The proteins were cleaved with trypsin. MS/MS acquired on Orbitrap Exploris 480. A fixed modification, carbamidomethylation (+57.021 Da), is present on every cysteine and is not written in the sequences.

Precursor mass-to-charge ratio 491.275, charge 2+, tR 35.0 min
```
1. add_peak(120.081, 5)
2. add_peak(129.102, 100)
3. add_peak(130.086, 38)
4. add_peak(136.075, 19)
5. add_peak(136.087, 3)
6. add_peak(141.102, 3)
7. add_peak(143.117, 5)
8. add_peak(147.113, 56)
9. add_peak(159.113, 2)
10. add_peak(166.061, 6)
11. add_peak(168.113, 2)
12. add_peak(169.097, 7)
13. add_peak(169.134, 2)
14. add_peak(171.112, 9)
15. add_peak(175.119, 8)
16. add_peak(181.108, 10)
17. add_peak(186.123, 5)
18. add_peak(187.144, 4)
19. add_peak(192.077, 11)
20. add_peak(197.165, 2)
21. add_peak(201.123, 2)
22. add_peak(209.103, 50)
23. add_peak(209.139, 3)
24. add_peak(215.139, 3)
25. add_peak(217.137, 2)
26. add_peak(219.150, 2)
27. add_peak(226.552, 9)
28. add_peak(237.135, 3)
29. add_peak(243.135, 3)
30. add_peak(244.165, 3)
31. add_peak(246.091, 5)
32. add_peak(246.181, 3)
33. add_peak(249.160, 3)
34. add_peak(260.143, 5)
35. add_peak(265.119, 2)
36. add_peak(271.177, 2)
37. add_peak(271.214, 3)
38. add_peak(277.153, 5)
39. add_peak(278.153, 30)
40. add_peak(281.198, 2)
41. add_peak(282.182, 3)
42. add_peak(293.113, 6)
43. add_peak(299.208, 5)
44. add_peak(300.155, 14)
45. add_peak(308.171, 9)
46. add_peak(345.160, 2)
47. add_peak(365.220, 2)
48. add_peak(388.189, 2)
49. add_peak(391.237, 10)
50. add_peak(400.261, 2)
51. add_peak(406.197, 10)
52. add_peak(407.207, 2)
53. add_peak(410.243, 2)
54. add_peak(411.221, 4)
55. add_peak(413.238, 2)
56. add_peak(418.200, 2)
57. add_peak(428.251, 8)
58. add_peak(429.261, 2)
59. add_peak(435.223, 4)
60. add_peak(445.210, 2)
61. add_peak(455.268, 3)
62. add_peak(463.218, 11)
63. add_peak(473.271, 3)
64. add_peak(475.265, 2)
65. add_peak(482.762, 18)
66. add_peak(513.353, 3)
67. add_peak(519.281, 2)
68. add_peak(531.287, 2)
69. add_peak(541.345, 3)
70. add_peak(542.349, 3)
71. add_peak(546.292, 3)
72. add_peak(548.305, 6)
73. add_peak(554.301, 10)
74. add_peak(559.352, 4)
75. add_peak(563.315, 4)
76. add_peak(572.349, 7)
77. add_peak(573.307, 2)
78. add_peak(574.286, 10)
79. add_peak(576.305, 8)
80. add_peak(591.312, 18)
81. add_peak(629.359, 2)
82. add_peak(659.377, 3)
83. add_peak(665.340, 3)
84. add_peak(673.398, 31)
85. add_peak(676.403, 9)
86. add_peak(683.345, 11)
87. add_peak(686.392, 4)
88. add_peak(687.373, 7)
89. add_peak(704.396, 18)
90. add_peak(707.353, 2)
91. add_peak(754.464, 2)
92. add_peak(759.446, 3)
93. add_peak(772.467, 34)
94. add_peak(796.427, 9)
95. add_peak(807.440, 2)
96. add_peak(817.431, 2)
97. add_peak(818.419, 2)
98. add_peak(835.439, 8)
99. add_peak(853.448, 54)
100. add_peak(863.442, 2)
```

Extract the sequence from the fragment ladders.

Neutral precursor mass: 980.535 Da, from m/z 491.275 at charge 2+.

y ladder from the C-terminus, baseline water + proton = 19.018:
y1 147.113: +128.095 = K
y2 278.153: +131.040 = M
y3 391.237: +113.084 = L/I
y4 554.301: +163.064 = Y
y5 683.345: +129.044 = E
y6 796.427: +113.082 = L/I
y7 853.448: +57.021 = G
How far from the last y ion to MH+? 128.09 = K

b series, N-terminal residue first, counted from a proton (1.007):
b2 186.123: +185.116 = possibly G + K (order not shown)
b3 299.208: +113.085 = L/I
b4 428.251: +129.043 = E
b5 591.312: +163.061 = Y
b6 704.396: +113.084 = L/I
b7 835.439: +131.043 = M
(MH+ - H2O) less the final b ion: 128.09 = K

Calculated mass 980.536 Da; matched peptide KGIEYLMK. The ladders do not distinguish L from I.

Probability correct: 0.99
Assigned peaks:
* 147.11 = y1
* 278.15 = y2
* 391.24 = y3
* 554.30 = y4
* 683.35 = y5
* 796.43 = y6
* 853.45 = y7
* 186.12 = b2
* 299.21 = b3
* 428.25 = b4
* 591.31 = b5
* 704.40 = b6
* 835.44 = b7
* 129.10 = y1-H2O
* 130.09 = y1-NH3
* 260.14 = y2-H2O
* 168.11 = b2-H2O
* 169.10 = b2-NH3
* 281.20 = b3-H2O
* 282.18 = b3-NH3
* 410.24 = b4-H2O
* 411.22 = b4-NH3
* 573.31 = b5-H2O
* 574.29 = b5-NH3
* 686.39 = b6-H2O
* 687.37 = b6-NH3
* 817.43 = b7-H2O
* 271.21 = a3
* 563.32 = a5
* 676.40 = a6
* 807.44 = a7
* 482.76 = prec-NH3 2+
* 143.12 = int GI-CO
* 171.11 = int GI
* 215.14 = int IE-CO
* 243.14 = int IE
* 249.16 = int YL-CO
* 265.12 = int EY-CO
* 277.15 = int YL
* 293.11 = int EY
* 300.16 = int GIE
* 388.19 = int IEY-H2O
* 406.20 = int IEY
* 463.22 = int GIEY
* 519.28 = int IEYL
* 136.08 = immonium Y